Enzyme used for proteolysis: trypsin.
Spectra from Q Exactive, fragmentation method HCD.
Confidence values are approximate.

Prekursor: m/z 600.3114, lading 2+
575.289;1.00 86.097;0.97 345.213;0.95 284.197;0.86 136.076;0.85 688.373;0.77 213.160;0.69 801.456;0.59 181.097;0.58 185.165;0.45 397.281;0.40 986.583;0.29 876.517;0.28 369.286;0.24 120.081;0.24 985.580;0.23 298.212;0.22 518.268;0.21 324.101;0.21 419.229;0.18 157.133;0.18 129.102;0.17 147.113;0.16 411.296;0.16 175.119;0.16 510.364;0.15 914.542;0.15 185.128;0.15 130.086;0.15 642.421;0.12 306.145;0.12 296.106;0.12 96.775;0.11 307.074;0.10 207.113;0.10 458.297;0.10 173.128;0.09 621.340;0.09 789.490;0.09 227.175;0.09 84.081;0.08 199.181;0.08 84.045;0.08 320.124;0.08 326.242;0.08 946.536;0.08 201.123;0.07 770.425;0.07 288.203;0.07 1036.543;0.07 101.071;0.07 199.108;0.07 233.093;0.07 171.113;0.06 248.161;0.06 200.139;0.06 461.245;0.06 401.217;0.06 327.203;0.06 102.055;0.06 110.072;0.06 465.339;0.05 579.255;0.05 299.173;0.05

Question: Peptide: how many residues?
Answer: 10 residues long.

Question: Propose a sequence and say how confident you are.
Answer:
1) YC(+57.02)SFALIPTK, probability 99%

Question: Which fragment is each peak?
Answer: y1 = 147.113 | y2 = 248.161 | y3 = 345.213 | y4 = 458.297 | y6 = 642.421 | y7 = 789.490 | y8 = 876.517 | y9 = 1036.543 | b2 = 324.101 | y1-H2O = 129.102 | y1-NH3 = 130.086 | y3-H2O = 327.203 | a2 = 296.106 | int ALI = 298.212 | int SFA = 306.145 | int SFAL = 419.229 | imm K-NH3 = 84.081 | imm L/I = 86.097 | imm F = 120.081 | imm Y = 136.076

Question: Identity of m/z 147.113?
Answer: The peak at m/z 147.113 is assigned to y1, which represents the last residue (K), charge 1+.

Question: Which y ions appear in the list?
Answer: y1, y2, y3, y4, y6, y7, y8 and y9.

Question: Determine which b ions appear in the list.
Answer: b2.